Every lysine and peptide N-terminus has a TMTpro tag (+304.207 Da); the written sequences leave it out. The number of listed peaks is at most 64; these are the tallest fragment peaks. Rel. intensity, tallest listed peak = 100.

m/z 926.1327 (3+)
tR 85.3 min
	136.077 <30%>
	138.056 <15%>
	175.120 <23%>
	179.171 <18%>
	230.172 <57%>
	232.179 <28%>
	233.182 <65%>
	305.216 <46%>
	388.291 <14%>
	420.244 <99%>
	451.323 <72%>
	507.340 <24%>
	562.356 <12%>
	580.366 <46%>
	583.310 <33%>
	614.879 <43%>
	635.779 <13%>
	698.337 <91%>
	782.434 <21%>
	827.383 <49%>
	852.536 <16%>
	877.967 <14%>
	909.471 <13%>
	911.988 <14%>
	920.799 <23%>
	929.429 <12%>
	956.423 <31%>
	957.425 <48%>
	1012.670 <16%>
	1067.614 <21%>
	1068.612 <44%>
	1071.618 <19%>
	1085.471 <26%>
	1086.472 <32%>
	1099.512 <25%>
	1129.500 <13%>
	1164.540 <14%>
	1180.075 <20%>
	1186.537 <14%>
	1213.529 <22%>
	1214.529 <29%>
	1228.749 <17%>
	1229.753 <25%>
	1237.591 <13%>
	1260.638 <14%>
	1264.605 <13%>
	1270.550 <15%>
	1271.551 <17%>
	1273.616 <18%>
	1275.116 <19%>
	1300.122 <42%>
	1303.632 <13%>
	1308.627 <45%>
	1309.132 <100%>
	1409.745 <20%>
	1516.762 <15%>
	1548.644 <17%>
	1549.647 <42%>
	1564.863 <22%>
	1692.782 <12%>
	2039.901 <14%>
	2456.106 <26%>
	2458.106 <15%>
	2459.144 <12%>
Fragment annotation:
420.244	b1
698.337	b3
451.323	y1
827.383	b4
305.216	intact tag
580.366	y2
614.879	y5++
583.310	b2
1086.472	b6 iso1
956.423	b5
136.077	immonium Y
1214.529	b7 iso1
1085.471	b6
1229.753	y5 iso1
1213.529	b7
782.434	y8++
1228.749	y5
1271.551	b8 iso1
1548.644	b10
1012.670	y3
1270.550	b8
562.356	y2-H2O
Suggested sequence: DYDEEEQGYDSEKEK
Estimated probability: 99%
Modifications: only the fixed ones
Theoretical neutral mass: 2775.3544 Da
Precursor mass error: +7.9 ppm
Bonds covered: 12 of 14
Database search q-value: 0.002
Protein: Serine and arginine-rich splicing factor 11 (Srsf11, E9Q6E5)
Protein positions: 452-466
Taxon: Mus musculus
Residues the ladder does not order: Y9-D10, S11-E12

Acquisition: Taxon: Mus musculus. Conditions of this sample: run type: fraction series; material: hippocampus; fraction: 10. Proteins were proteolysed with trypsin. Tandem mass spectra were obtained on Orbitrap Exploris 480 by means of HCD fragmentation.